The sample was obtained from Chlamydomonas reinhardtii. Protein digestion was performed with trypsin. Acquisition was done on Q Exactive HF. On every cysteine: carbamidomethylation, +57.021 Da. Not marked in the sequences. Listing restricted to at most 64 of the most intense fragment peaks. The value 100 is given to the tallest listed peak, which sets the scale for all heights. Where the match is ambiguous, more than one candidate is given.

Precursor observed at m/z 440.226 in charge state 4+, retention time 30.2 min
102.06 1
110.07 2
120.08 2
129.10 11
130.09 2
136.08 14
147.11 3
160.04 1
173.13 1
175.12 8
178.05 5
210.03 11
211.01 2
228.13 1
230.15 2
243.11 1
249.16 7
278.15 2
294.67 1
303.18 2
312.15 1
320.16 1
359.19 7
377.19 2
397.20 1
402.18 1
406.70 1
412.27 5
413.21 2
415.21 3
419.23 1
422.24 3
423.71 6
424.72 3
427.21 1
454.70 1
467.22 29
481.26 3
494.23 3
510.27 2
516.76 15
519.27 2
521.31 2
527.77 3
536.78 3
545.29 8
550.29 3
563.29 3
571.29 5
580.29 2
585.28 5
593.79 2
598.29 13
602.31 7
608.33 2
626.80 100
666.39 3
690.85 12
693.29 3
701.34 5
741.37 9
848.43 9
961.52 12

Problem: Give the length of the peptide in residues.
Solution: The peptide has 15 residues.

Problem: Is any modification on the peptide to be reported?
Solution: No, none.

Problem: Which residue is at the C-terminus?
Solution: Residue: arginine (R).

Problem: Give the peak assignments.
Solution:
  102.06 Imm-E
  130.09 y3^3+
  136.08 Imm-Y
  175.12 y1
  230.15 int(TK)
  249.16 a2
  294.67 y5^2+
  359.19 y6^2+
  423.71 y7^2+
  467.22 y8^2+
  516.76 y9^2+
  598.29 y10^2+
  626.80 y11^2+
  690.85 y12^2+
  741.37 y13^2+

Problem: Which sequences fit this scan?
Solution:
1. YITKGYVSEEEAGRR (prob. 99%)